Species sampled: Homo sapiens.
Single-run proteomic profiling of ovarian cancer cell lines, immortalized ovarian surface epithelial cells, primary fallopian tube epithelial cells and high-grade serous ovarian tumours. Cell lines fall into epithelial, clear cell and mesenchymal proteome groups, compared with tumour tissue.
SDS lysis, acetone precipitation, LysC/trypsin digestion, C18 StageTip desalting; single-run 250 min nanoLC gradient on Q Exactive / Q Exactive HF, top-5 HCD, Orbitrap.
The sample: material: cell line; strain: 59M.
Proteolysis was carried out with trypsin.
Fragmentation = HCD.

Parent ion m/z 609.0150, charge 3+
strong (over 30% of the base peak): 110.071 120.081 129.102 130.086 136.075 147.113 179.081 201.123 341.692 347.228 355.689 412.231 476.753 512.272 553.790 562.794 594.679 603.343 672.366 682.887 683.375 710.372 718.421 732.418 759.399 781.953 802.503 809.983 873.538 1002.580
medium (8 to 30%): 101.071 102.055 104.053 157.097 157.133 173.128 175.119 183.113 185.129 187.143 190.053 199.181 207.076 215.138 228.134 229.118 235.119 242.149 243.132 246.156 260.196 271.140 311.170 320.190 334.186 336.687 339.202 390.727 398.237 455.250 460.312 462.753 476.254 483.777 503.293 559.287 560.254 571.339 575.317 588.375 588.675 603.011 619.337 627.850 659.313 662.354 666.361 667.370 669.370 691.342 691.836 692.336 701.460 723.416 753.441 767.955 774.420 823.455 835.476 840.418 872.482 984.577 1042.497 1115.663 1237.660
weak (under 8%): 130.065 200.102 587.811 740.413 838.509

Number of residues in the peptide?
Its length is 15 residues.

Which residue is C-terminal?
Lysine (K).

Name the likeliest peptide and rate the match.
(carb)-YLRPHLEATLQLSLK (0.99)

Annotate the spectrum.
{"101.071": "imm. Q", "102.055": "imm. E", "110.071": "imm. H", "129.102": "y1-H2O", "130.086": "y1-NH3", "136.075": "imm. Y", "147.113": "y1", "173.128": "int LS-CO", "179.081": "a1", "183.113": "int LS-H2O", "187.143": "int TL-CO", "201.123": "int LS", "207.076": "b1", "215.138": "int TL", "235.119": "int PH", "242.149": "int LQ", "243.132": "int LE", "260.196": "y2", "347.228": "y3", "355.689": "b5 2+", "412.231": "b6 2+", "460.312": "y4", "476.753": "b7 2+", "512.272": "b8 2+", "553.790": "b9-H2O 2+", "562.794": "b9 2+", "571.339": "y5-NH3", "588.375": "y5", "603.011": "precursor-H2O 3+", "603.343": "precursor-NH3 3+", "619.337": "b10 2+", "701.460": "y6", "710.372": "b5", "753.441": "y13 2+", "774.420": "b13-H2O 2+", "802.503": "y7", "809.983": "y14 2+", "823.455": "b6", "873.538": "y8", "984.577": "y9-H2O", "1002.580": "y9", "1115.663": "y10", "1237.660": "b10"}